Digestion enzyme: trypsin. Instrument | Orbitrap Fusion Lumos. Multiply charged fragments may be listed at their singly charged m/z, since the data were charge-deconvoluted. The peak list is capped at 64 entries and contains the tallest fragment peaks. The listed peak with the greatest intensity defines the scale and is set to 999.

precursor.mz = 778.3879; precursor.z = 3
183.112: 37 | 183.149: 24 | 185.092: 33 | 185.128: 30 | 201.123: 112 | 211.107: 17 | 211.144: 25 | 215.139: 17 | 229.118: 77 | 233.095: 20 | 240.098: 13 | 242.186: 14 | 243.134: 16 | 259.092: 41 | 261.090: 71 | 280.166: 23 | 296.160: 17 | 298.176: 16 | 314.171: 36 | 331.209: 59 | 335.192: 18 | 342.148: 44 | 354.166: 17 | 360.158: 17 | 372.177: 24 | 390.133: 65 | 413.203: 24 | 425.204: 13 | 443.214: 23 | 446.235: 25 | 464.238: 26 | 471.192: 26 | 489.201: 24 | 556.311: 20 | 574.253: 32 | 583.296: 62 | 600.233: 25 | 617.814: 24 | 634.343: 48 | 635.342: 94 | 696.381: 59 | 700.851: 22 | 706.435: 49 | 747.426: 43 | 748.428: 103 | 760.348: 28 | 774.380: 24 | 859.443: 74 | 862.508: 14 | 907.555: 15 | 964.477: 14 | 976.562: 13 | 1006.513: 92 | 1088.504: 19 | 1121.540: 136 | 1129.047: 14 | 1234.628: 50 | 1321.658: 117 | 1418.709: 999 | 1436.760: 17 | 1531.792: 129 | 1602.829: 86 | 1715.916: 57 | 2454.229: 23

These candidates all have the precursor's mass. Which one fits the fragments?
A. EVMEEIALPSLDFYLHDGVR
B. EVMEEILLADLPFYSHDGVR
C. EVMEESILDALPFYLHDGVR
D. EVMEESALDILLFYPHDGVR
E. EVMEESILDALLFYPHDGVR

EVMEEIALPSLDFYLHDGVR, option A. Matched fragment ions of the b and y series: 17 for A, 8 for B, 10 for C, 7 for D and 7 for E.

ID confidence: 99%
Peak identities: {"int(LP-CO)": 183.149, "int(PS)": 185.092, "int(IA)": 185.128, "a2": 201.123, "b2-H2O": 211.107, "int(LP)": 211.144, "int(EI-CO)": 215.139, "b2": 229.118, "int(ME-CO)": 233.095, "int(EI)": 243.134, "int(EE)": 259.092, "int(ME)": 261.090, "int(LPS-H2O)": 280.166, "int(EIA-H2O)": 296.160, "int(LPS)": 298.176, "int(EIA)": 314.171, "y3": 331.209, "b3-H2O": 342.148, "int(EEI-H2O)": 354.166, "b3": 360.158, "int(EEI)": 372.177, "int(MEE)": 390.133, "int(PSLD)": 413.203, "int(EEIA)": 443.214, "y4": 446.235, "b4-H2O": 471.192, "b4": 489.201, "y5": 583.296, "b5-H2O": 600.233, "y10^2+": 617.814, "y6": 696.381, "y12-H2O^2+": 700.851, "y7": 859.443, "y8": 1006.513, "y9": 1121.540, "y10": 1234.628, "y11": 1321.658, "y12": 1418.709, "y13": 1531.792, "y14": 1602.829, "y15": 1715.916}